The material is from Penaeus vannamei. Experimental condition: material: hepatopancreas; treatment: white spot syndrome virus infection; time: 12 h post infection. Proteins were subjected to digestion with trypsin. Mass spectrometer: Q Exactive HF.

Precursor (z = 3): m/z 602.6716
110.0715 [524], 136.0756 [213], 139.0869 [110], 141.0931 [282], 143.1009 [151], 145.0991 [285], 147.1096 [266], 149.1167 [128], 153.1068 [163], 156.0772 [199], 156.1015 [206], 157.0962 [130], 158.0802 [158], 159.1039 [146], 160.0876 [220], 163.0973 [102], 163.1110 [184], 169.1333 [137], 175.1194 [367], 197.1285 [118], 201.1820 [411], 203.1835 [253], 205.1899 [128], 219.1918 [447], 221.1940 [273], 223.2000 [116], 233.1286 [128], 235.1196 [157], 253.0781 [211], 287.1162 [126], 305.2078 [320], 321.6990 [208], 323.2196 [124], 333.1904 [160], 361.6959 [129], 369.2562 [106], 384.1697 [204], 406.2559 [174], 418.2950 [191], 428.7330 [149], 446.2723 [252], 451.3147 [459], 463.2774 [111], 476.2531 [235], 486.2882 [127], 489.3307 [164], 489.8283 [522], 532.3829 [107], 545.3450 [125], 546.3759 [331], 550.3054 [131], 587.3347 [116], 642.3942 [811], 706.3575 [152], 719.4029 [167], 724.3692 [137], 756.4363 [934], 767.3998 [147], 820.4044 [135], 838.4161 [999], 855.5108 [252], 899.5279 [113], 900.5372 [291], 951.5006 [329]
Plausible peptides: {"(itraq8)-TGSSSNLVNPVLSAR": "70%", "(itraq8)-TGSSSNIVNPVLSAR": "25%"}
Annotation for the first candidate: 175.1194 y1 | 333.1904 y3 | 446.2723 y4 | 545.3450 y5 | 642.3942 y6 | 321.6990 y6^2 | 756.4363 y7 | 855.5108 y8 | 406.2559 b1 | 463.2774 b2 | 550.3054 b3 | 724.3692 b5 | 838.4161 b6 | 951.5006 b7 | 706.3575 b5-H2O | 820.4044 b6-H2O